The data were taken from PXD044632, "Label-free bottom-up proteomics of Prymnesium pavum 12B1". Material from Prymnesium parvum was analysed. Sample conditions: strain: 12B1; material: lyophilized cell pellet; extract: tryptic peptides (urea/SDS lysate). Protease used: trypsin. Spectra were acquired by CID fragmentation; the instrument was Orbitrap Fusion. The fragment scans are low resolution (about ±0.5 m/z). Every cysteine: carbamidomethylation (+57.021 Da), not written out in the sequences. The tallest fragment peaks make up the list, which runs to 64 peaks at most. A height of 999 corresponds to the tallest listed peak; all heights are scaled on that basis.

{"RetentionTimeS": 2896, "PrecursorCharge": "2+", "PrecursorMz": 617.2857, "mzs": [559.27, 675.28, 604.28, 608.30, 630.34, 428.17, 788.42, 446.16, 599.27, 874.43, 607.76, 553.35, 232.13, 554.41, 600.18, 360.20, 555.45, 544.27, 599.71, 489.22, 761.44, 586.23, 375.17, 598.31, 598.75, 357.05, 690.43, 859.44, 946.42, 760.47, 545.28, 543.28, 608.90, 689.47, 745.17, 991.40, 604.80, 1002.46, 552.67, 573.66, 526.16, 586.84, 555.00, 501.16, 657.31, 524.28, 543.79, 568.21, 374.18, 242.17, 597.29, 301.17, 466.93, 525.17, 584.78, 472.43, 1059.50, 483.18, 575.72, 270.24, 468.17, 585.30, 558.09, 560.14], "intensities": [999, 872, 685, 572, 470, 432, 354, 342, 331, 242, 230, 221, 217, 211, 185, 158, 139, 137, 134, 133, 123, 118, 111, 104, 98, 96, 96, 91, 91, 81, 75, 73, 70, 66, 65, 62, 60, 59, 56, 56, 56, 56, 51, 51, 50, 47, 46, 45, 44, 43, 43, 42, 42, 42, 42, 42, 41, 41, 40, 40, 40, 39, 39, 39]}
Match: [+42.0106]-SSASALADEQGR (prob. 0.99)
Formula: C48H80N16O22
Mass error: -5.2 ppm
Matched intensity: 64%
Protein: RRM domain-containing protein (AB1Y20_006606, A0AB34IZB2)
Residues: 2-13
Protein's organism: Prymnesium parvum
Precursor neutral mass: 1232.557 Da
Peaks accounted for: 232.13 = y2 | 270.24 = b3-H2O | 357.05 = b4-H2O | 360.20 = y3 | 375.17 = b4 | 428.17 = b5-H2O | 446.16 = b5 | 489.22 = y4 | 559.27 = b6 | 560.14 = b6 M+1 | 586.23 = y5-H2O | 604.28 = y5 | 608.30 = parent-H2O++ | 630.34 = b7 | 657.31 = y6-H2O | 675.28 = y6 | 788.42 = y7 | 859.44 = y8 | 874.43 = b9 | 946.42 = y9 | 1002.46 = b10 | 1059.50 = b11